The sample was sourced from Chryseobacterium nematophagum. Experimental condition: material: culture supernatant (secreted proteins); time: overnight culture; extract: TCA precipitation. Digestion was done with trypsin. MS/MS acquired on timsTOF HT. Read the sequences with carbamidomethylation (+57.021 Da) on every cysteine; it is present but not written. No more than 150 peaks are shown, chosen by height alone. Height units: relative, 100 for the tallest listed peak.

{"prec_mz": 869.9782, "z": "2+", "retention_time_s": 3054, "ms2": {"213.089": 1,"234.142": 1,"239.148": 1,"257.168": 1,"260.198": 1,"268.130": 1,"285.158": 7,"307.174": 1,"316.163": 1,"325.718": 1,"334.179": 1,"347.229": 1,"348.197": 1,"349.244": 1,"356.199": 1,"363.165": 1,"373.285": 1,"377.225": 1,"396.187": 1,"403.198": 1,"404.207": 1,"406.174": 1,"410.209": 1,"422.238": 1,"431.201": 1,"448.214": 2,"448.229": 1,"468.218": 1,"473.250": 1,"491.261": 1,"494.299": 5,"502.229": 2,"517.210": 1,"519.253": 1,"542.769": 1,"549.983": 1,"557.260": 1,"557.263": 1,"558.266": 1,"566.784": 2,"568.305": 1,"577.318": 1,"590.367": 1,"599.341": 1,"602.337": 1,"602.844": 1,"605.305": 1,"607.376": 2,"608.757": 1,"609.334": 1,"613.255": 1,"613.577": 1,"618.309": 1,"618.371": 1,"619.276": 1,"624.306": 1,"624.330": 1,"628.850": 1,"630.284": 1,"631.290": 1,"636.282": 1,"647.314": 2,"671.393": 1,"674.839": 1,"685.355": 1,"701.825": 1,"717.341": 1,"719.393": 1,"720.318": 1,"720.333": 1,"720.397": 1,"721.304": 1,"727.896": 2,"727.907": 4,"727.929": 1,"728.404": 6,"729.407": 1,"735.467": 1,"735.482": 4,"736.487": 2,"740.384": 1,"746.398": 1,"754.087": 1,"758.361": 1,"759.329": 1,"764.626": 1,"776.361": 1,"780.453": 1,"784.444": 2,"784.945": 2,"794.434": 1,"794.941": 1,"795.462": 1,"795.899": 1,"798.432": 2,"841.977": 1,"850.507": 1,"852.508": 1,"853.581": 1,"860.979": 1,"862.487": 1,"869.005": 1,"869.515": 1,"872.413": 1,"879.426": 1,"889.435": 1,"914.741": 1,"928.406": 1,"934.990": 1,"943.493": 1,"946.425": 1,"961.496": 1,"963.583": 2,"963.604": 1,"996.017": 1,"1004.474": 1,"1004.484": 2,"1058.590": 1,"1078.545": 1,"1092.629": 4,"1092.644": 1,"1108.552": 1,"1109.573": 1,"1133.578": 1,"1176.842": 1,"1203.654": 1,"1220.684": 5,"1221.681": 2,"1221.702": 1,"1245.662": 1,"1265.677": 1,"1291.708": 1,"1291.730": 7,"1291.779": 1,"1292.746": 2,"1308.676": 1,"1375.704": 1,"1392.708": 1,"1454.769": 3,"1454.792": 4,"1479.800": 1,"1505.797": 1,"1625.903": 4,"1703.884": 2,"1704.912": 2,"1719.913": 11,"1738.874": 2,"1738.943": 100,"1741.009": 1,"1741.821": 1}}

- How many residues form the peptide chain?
  15 residues.

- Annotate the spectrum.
  * 234.142 = y(2)
* 268.130 = b(3)-NH3
* 285.158 = b(3)
* 347.229 = y(3)
* 363.165 = int(YAQ)
* 448.214 = b(4)
* 491.261 = a(5)
* 494.299 = y(4)
* 502.229 = b(5)-NH3
* 519.253 = b(5)
* 566.784 = b(10)++
* 602.337 = y(10)-NH3++
* 602.844 = y(10)-NH3++ 13C
* 607.376 = y(5)
* 630.284 = b(6)-NH3
* 647.314 = b(6)
* 719.393 = y(12)-NH3++
* 727.896 = y(12)++
* 735.482 = y(6)
* 736.487 = y(6) 13C
* 758.361 = b(7)-H2O
* 759.329 = b(7)-NH3
* 776.361 = b(7)
* 784.444 = y(13)++
* 784.945 = y(13)++ 13C
* 850.507 = y(7)
* 860.979 = precursor-H2O++
* 872.413 = b(8)-NH3
* 889.435 = b(8)
* 963.583 = y(8)
* 1004.474 = b(9)
* 1092.629 = y(9)
* 1203.654 = y(10)-NH3
* 1220.684 = y(10)
* 1221.681 = y(10) 13C
* 1245.662 = b(11)
* 1291.730 = y(11)
* 1375.704 = b(12)-NH3
* 1392.708 = b(12)
* 1454.792 = y(12)
* 1505.797 = b(13)
* 1738.943 = precursor

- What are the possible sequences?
  NGIYAQELDKIFLSK
Match probability: 0.99